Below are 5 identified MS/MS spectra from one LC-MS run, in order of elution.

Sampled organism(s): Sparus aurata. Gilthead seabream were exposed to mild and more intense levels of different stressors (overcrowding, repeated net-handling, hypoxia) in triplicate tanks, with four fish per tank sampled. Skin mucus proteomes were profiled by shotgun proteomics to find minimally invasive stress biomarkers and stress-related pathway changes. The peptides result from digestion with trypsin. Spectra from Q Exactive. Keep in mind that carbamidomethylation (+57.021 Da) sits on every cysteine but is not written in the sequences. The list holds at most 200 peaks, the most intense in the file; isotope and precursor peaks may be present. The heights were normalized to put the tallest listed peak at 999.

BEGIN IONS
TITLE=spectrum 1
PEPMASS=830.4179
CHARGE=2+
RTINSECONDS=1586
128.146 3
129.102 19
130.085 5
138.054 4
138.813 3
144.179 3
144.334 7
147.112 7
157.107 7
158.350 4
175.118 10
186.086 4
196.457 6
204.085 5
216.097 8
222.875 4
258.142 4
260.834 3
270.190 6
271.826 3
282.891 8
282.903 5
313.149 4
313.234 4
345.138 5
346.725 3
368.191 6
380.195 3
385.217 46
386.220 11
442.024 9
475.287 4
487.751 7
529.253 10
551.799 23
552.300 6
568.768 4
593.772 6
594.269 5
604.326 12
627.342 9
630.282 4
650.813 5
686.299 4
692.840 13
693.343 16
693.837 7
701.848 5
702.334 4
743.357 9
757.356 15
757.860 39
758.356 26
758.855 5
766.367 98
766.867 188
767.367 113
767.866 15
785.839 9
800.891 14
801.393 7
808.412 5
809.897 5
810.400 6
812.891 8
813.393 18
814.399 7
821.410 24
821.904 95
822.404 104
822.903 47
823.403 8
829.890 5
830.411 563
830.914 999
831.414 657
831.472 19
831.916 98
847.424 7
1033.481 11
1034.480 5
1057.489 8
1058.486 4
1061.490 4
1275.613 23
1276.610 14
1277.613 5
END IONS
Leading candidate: RLDLEGERSAQEEK
Chance of being right: 0.90
Alternatives: -
Formula: C67H114N22O27
Intensity explained: 77%
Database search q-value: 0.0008
Explained peaks: 129.102 is y1-H2O | 130.085 is y1-NH3 | 147.112 is y1 | 258.142 is y2-H2O | 270.190 is b2 | 368.191 is b3-NH3 | 385.217 is b3 | 386.220 is b3 iso1 | 627.342 is b5 | 692.840 is b12(2+) | 693.343 is b12(2+) iso1 | 743.357 is y13-H2O(2+) | 757.356 is b13(2+) | 821.410 is prec-H2O(2+) | 821.904 is prec-NH3(2+) | 822.404 is prec-NH3(2+) iso1 | 822.903 is prec-NH3(2+) iso2 | 823.403 is prec-NH3(2+) iso3 | 830.411 is prec(2+) | 830.914 is prec(2+) iso1 | 831.414 is prec(2+) iso2 | 831.916 is prec(2+) iso3 | 847.424 is y7 | 1033.481 is y9 | 1034.480 is y9 iso1 | 1275.613 is y11 | 1276.610 is y11 iso1 | 1277.613 is y11 iso2

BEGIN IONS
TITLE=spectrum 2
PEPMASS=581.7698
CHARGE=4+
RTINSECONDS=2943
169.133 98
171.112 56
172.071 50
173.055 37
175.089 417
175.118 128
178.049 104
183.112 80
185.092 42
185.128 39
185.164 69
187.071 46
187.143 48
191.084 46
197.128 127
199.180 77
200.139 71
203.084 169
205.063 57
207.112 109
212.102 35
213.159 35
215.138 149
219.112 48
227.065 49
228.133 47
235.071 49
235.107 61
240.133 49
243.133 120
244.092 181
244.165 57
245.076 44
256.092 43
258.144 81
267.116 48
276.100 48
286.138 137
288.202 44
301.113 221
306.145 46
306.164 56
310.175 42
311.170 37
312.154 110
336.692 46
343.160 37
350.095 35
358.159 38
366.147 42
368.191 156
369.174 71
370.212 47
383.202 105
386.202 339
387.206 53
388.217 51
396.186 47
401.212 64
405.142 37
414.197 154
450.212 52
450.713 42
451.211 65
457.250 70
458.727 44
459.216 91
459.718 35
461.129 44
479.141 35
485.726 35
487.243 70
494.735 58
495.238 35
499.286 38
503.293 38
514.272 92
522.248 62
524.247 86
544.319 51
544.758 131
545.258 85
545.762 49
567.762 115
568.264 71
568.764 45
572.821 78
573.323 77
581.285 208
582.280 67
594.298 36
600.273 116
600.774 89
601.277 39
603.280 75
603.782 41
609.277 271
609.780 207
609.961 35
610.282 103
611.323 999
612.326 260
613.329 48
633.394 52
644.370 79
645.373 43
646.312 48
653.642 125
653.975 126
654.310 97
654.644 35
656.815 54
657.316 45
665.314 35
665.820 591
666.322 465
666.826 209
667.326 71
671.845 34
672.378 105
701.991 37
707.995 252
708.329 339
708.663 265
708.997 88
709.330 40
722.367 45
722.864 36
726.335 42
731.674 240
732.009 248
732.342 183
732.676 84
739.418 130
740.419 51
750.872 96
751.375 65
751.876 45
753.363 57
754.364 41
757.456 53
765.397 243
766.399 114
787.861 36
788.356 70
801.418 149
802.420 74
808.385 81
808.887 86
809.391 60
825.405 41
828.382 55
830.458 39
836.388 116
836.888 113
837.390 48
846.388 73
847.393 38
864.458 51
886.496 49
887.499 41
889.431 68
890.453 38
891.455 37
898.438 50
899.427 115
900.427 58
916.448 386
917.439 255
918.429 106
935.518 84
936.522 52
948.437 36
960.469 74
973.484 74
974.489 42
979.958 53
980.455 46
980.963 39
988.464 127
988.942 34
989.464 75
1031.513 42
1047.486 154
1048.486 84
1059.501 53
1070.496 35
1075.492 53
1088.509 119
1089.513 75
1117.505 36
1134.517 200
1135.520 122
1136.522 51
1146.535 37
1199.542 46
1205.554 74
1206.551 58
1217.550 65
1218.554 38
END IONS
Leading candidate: MAYMRPPGGSAASMDEQRGPSK
Chance of being right: 0.99
Alternatives: -
Formula: C95H154N30O32S3
Intensity explained: 32%
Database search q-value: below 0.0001
Explained peaks: 175.089 is a2 | 203.084 is b2 | 212.102 is int. PGG | 336.692 is y6(2+) | 366.147 is b3 | 388.217 is y4 | 396.186 is int. PPGGS | 401.212 is y7(2+) | 405.142 is int. ASMD | 450.212 is y8-NH3(2+) | 450.713 is y8-NH3(2+) iso1 | 451.211 is int. YMR | 458.727 is y8(2+) | 522.248 is int. AYMR | 524.247 is y9(2+) | 544.319 is y5 | 567.762 is y10(2+) | 568.264 is y10(2+) iso1 | 568.764 is y10(2+) iso2 | 603.280 is y11(2+) | 603.782 is y11(2+) iso1 | 609.961 is y18(3+) | 653.642 is y19(3+) | 653.975 is y19(3+) iso1 | 654.310 is y19(3+) iso2 | 654.644 is y19(3+) iso3 | 672.378 is y6 | 707.995 is y20(3+) | 708.329 is y20(3+) iso1 | 708.663 is y20(3+) iso2 | 708.997 is y20(3+) iso3 | 731.674 is y21(3+) | 732.009 is y21(3+) iso1 | 732.342 is y21(3+) iso2 | 732.676 is y21(3+) iso3 | 787.861 is y16(2+) | 801.418 is y7 | 802.420 is y7 iso1 | 836.388 is y17(2+) | 836.888 is y17(2+) iso1 | 837.390 is y17(2+) iso2 | 898.438 is y8-H2O | 899.427 is y8-NH3 | 900.427 is y8-NH3 iso1 | 916.448 is y8 | 979.958 is y19(2+) | 980.455 is y19(2+) iso1 | 980.963 is y19(2+) iso2 | 1047.486 is y9 | 1048.486 is y9 iso1 | 1134.517 is y10 | 1135.520 is y10 iso1 | 1136.522 is y10 iso2 | 1205.554 is y11 | 1206.551 is y11 iso1

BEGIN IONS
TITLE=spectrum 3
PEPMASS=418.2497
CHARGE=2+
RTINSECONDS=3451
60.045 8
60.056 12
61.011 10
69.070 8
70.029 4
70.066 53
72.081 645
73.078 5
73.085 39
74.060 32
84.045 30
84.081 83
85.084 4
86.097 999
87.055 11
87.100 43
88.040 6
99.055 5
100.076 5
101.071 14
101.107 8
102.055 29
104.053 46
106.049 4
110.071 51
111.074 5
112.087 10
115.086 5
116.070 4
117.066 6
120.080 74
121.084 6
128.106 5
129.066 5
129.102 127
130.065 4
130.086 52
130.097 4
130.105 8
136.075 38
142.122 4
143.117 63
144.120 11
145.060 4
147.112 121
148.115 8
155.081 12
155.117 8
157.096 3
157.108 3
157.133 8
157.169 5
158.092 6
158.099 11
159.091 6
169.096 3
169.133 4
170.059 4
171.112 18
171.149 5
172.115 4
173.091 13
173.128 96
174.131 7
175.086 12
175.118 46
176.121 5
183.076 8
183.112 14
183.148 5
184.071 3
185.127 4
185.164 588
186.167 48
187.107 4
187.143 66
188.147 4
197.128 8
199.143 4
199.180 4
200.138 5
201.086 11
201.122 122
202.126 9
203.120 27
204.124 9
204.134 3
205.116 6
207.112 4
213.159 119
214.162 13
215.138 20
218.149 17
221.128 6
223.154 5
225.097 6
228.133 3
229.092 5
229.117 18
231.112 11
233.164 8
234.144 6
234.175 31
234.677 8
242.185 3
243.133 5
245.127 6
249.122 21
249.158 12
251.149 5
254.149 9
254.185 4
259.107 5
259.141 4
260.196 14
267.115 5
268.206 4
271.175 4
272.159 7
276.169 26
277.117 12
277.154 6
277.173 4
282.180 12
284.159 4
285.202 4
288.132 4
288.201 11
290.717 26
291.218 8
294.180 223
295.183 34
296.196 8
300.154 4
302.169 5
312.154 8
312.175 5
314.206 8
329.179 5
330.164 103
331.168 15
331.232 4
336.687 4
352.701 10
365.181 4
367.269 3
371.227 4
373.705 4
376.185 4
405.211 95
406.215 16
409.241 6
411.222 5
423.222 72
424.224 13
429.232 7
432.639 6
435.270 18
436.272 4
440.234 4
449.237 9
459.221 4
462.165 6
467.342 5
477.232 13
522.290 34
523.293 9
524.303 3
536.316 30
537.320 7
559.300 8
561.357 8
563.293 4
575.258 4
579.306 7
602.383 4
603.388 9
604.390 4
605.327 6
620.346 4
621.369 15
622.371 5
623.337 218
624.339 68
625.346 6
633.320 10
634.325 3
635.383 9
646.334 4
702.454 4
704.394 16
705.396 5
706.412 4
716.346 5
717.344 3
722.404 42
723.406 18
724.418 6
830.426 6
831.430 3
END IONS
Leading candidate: LVTVEFK
Chance of being right: 0.99
Alternatives: -
Formula: C40H66N8O11
Intensity explained: 77%
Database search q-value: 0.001
Explained peaks: 72.081 is immonium V | 73.085 is immonium V iso1 | 74.060 is immonium T | 84.045 is immonium E-H2O | 84.081 is immonium K-NH3 | 85.084 is immonium K-NH3 iso1 | 86.097 is immonium L/I | 87.100 is immonium L/I iso1 | 101.107 is immonium K | 102.055 is immonium E | 120.080 is immonium F | 121.084 is immonium F iso1 | 129.102 is y1-H2O | 130.086 is y1-NH3 | 147.112 is y1 | 148.115 is y1 iso1 | 173.128 is int. VT-CO | 174.131 is int. VT-CO iso1 | 183.112 is int. VT-H2O | 185.164 is a2 | 186.167 is a2 iso1 | 201.122 is int. VT | 202.126 is int. VT iso1 | 213.159 is b2 | 214.162 is b2 iso1 | 229.117 is int. VE | 249.122 is int. EF-CO | 259.107 is int. EF-H2O | 276.169 is y2-H2O | 277.117 is int. EF | 277.154 is y2-NH3 | 277.173 is y2-H2O iso1 | 294.180 is y2 | 295.183 is y2 iso1 | 296.196 is b3-H2O | 312.154 is int. TVE-H2O | 312.175 is y5(2+) | 314.206 is b3 | 330.164 is int. TVE | 331.168 is int. TVE iso1 | 352.701 is y6-H2O(2+) | 376.185 is int. VEF | 405.211 is y3-H2O | 406.215 is y3-H2O iso1 | 409.241 is prec-H2O(2+) | 423.222 is y3 | 424.224 is y3 iso1 | 429.232 is int. VTVE | 477.232 is int. TVEF | 522.290 is y4 | 523.293 is y4 iso1 | 605.327 is y5-H2O | 623.337 is y5 | 624.339 is y5 iso1 | 625.346 is y5 iso2 | 704.394 is y6-H2O | 705.396 is y6-H2O iso1 | 722.404 is y6 | 723.406 is y6 iso1

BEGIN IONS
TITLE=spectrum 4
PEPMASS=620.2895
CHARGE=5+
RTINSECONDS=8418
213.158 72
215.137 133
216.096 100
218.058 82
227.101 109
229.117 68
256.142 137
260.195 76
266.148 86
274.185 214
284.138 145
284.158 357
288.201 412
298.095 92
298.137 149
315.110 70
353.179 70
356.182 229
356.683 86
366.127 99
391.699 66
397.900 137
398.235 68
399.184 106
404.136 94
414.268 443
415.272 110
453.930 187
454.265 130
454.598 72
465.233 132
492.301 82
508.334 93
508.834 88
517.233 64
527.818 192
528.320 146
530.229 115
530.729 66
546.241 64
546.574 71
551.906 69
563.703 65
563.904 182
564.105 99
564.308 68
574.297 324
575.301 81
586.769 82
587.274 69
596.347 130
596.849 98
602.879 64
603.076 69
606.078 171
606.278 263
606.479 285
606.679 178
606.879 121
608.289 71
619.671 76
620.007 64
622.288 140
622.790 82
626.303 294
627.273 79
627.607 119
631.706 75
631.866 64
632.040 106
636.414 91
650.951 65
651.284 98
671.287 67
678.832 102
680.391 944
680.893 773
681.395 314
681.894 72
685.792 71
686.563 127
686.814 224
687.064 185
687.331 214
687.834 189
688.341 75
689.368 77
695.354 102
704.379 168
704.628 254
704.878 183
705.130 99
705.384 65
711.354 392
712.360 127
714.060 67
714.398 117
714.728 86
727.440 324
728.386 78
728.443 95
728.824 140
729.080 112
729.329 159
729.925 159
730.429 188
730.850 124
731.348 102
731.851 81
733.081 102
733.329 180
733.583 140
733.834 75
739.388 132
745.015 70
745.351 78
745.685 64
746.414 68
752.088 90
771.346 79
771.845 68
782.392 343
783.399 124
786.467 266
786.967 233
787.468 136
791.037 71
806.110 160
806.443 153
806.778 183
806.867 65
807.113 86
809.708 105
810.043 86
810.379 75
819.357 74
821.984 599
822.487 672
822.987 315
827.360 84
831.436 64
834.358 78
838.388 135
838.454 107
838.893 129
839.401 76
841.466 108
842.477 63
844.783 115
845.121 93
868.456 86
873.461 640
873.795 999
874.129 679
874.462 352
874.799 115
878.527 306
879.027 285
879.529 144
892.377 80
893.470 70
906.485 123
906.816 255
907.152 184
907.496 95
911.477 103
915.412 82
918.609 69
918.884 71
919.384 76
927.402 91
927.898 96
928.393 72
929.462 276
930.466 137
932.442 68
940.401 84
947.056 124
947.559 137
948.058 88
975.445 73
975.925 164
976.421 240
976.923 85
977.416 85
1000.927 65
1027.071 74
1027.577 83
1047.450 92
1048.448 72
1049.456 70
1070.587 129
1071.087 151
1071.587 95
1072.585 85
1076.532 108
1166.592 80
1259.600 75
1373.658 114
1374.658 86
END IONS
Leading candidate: APWGCVGHGSLYHSQSPEAFFAHCPGIK
Chance of being right: 0.90
Alternatives: -
Formula: C140H197N39O38S2
Intensity explained: 23%
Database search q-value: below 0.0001
Explained peaks: 260.195 is y2 | 356.182 is y6(2+) | 356.683 is y6(2+) iso1 | 391.699 is y7(2+) | 414.268 is y4 | 415.272 is y4 iso1 | 465.233 is y8(2+) | 546.574 is b15(3+) | 574.297 is y5 | 575.301 is y5 iso1 | 606.078 is y27(5+) | 606.278 is y27(5+) iso1 | 606.479 is y27(5+) iso2 | 606.679 is y27(5+) iso3 | 650.951 is b18(3+) | 651.284 is b18(3+) iso1 | 671.287 is b6 | 687.331 is y12(2+) | 687.834 is y12(2+) iso1 | 688.341 is y12(2+) iso2 | 711.354 is y6 | 712.360 is y6 iso1 | 730.850 is y13(2+) | 731.348 is y13(2+) iso1 | 731.851 is y13(2+) iso2 | 745.015 is y20(3+) | 745.351 is y20(3+) iso1 | 745.685 is y20(3+) iso2 | 782.392 is y7 | 783.399 is y7 iso1 | 809.708 is y22(3+) | 810.043 is y22(3+) iso1 | 810.379 is y22(3+) iso2 | 819.357 is b15(2+) | 838.388 is y15(2+) | 838.893 is y15(2+) iso1 | 839.401 is y15(2+) iso2 | 929.462 is y8 | 930.466 is y8 iso1 | 975.925 is b18(2+) | 976.421 is b18(2+) iso1 | 976.923 is b18(2+) iso2 | 977.416 is b18(2+) iso3 | 1076.532 is y9 | 1373.658 is y12 | 1374.658 is y12 iso1

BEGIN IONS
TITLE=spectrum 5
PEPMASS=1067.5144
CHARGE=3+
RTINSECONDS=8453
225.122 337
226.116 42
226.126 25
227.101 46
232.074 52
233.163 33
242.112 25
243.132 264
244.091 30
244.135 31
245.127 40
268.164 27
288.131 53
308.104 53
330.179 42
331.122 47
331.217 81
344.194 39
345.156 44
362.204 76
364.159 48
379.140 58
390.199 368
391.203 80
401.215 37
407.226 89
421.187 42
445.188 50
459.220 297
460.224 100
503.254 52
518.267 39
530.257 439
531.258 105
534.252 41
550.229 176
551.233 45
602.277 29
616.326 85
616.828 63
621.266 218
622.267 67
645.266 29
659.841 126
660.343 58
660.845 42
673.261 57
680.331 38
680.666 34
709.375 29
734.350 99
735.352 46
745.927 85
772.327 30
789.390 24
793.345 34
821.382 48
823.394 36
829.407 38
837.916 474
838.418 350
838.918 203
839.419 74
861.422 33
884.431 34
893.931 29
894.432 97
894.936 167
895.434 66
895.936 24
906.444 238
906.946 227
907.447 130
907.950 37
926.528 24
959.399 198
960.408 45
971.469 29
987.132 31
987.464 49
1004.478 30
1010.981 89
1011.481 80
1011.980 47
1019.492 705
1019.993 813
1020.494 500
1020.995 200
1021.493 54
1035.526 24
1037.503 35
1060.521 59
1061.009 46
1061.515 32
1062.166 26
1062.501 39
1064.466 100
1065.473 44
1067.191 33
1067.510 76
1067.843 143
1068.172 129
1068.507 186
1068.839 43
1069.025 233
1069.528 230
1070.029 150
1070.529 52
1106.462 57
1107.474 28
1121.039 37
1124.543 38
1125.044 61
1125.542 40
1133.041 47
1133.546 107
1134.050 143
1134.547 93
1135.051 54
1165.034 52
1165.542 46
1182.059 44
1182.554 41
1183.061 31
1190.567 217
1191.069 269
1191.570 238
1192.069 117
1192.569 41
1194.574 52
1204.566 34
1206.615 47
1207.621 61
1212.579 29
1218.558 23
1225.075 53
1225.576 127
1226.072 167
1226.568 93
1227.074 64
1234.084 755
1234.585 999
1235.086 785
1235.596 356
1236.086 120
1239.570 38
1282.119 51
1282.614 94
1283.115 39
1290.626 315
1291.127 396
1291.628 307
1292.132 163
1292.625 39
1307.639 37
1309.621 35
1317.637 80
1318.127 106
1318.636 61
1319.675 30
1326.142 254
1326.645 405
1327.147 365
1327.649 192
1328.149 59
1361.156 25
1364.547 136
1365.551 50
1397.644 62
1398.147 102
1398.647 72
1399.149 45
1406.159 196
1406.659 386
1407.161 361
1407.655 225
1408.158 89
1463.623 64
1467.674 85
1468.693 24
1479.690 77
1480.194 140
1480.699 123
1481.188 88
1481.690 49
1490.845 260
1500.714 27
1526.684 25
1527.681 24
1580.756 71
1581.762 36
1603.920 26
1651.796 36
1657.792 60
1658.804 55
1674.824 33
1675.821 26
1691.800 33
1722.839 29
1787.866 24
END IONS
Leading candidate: [+42.0106]-SLFCAISNEVPEHPCVSPVSNQVFERR
Chance of being right: 0.99
Alternatives: -
Formula: C138H214N40O44S2
Intensity explained: 76%
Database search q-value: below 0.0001
Explained peaks: 225.122 is b2-H2O | 226.126 is b2-H2O iso1 | 227.101 is int. PE | 232.074 is int. CA | 243.132 is b2 | 244.091 is int. NE | 244.135 is b2 iso1 | 308.104 is int. FC | 331.122 is int. SNE | 331.217 is y2 | 345.156 is int. CAI | 362.204 is a3 | 364.159 is int. PEH | 379.140 is int. FCA | 390.199 is b3 | 391.203 is b3 iso1 | 421.187 is int. LFC | 518.267 is y8(2+) | 550.229 is b4 | 551.233 is b4 iso1 | 616.326 is y10(2+) | 616.828 is y10(2+) iso1 | 621.266 is b5 | 622.267 is b5 iso1 | 659.841 is y11(2+) | 660.343 is y11(2+) iso1 | 660.845 is y11(2+) iso2 | 709.375 is y12(2+) | 734.350 is b6 | 735.352 is b6 iso1 | 789.390 is y13(2+) | 821.382 is b7 | 829.407 is y14-NH3(2+) | 837.916 is y14(2+) | 838.418 is y14(2+) iso1 | 838.918 is y14(2+) iso2 | 839.419 is y14(2+) iso3 | 906.444 is y15(2+) | 906.946 is y15(2+) iso1 | 907.447 is y15(2+) iso2 | 907.950 is y15(2+) iso3 | 1010.981 is y17-NH3(2+) | 1011.481 is y17-NH3(2+) iso1 | 1011.980 is y17-NH3(2+) iso2 | 1019.492 is y17(2+) | 1019.993 is y17(2+) iso1 | 1020.494 is y17(2+) iso2 | 1020.995 is y17(2+) iso3 | 1035.526 is y8 | 1060.521 is y18-NH3(2+) | 1064.466 is b9 | 1065.473 is b9 iso1 | 1067.510 is prec(3+) | 1067.843 is prec(3+) iso1 | 1068.172 is prec(3+) iso2 | 1068.507 is prec(3+) iso3 | 1124.543 is y19-H2O(2+) | 1125.044 is y19-H2O(2+) iso1 | 1125.542 is y19-H2O(2+) iso2 | 1133.546 is y19(2+) | 1134.050 is y19(2+) iso1 | 1134.547 is y19(2+) iso2 | 1135.051 is y19(2+) iso3 | 1182.059 is y20-NH3(2+) | 1182.554 is y20-NH3(2+) iso1 | 1183.061 is y20-NH3(2+) iso2 | 1190.567 is y20(2+) | 1191.069 is y20(2+) iso1 | 1191.570 is y20(2+) iso2 | 1192.069 is y20(2+) iso3 | 1225.075 is y21-H2O(2+) | 1225.576 is y21-NH3(2+) | 1226.072 is y21-NH3(2+) iso1 | 1226.568 is y21-NH3(2+) iso2 | 1227.074 is y21-NH3(2+) iso3 | 1234.084 is y21(2+) | 1234.585 is y21(2+) iso1 | 1235.086 is y21(2+) iso2 | 1235.596 is y21(2+) iso3 | 1282.119 is y22-NH3(2+) | 1282.614 is y22-NH3(2+) iso1 | 1283.115 is y22-NH3(2+) iso2 | 1290.626 is y22(2+) | 1291.127 is y22(2+) iso1 | 1291.628 is y22(2+) iso2 | 1292.132 is y22(2+) iso3 | 1317.637 is y23-NH3(2+) | 1318.127 is y23-NH3(2+) iso1 | 1318.636 is y23-NH3(2+) iso2 | 1326.142 is y23(2+) | 1326.645 is y23(2+) iso1 | 1327.147 is y23(2+) iso2 | 1327.649 is y23(2+) iso3 | 1397.644 is y24-NH3(2+) | 1398.147 is y24-NH3(2+) iso1 | 1398.647 is y24-NH3(2+) iso2 | 1399.149 is y24-NH3(2+) iso3 | 1406.159 is y24(2+) | 1406.659 is y24(2+) iso1 | 1407.161 is y24(2+) iso2 | 1407.655 is y24(2+) iso3 | 1479.690 is y25(2+) | 1480.194 is y25(2+) iso1 | 1480.699 is y25(2+) iso2 | 1481.188 is y25(2+) iso3 | 1526.684 is b13 | 1527.681 is b13 iso1 | 1657.792 is y14-NH3 | 1658.804 is y14-NH3 iso1 | 1674.824 is y14 | 1675.821 is y14 iso1